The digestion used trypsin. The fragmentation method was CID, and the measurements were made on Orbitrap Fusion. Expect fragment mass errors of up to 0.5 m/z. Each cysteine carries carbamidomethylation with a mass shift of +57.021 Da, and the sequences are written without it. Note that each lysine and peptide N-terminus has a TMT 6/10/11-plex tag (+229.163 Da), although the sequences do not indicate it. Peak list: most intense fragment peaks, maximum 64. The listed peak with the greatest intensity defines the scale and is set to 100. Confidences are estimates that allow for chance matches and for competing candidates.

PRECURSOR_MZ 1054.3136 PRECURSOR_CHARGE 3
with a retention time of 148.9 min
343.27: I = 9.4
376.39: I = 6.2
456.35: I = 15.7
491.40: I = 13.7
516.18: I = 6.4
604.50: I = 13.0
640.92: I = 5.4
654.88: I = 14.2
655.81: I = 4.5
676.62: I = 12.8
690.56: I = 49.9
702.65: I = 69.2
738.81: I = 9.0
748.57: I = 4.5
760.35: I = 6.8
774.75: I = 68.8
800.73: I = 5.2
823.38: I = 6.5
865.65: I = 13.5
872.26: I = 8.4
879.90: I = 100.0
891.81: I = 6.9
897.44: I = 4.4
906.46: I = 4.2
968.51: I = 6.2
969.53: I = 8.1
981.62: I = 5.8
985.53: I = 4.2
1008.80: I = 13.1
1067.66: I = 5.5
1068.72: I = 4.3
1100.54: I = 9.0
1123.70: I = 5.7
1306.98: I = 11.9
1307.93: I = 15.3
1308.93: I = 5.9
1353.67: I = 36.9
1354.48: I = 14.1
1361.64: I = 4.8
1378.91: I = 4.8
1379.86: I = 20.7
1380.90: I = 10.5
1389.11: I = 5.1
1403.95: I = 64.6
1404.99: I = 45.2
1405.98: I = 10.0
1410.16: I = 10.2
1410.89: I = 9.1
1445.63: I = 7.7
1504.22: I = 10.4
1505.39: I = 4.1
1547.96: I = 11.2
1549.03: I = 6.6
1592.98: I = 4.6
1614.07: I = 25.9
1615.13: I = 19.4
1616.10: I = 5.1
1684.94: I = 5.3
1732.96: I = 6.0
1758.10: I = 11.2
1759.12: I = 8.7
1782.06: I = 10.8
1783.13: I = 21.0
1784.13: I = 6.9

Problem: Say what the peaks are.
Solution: 897.44 y8, 1067.66 y10, 1403.95 y14, 702.65 y14++, 1614.07 y16, 1684.94 y17, 1782.06 y18, 891.81 y18++, 1353.67 y25++, 1410.16 y26++, 343.27 b1, 456.35 b2, 981.62 b5, 491.40 b5++, 604.50 b7++, 654.88 b8++, 1379.86 b9, 690.56 b9++, 738.81 b10++, 1547.96 b11, 774.75 b11++, 1758.10 b13, 879.90 b13++, 1389.11 b24++, 1445.63 b25++, 1123.70 b19-H2O++, 1068.72 y10 iso1, 1380.90 b9 iso1, 1404.99 y14 iso1, 1549.03 b11 iso1, 1615.13 y16 iso1, 1759.12 b13 iso1

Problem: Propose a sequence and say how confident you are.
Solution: ILPAKPETAPAPLPPAAVALQSALIPR
Probability: 99%

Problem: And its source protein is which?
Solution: DNA polymerase phi (PAPYR_5822, A0ABQ8UJM9), residues 1074 to 1100.

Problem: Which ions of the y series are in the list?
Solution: y8, y10, y14, y16, y17, y18, y25 and y26.

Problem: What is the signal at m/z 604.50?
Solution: Ion: b7++. m/z: 604.50. Corresponds to the first 7 residues (ILPAKPE), charge 2+.

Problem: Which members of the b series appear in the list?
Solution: b1, b2, b5, b7, b8, b9, b10, b11, b13, b24 and b25.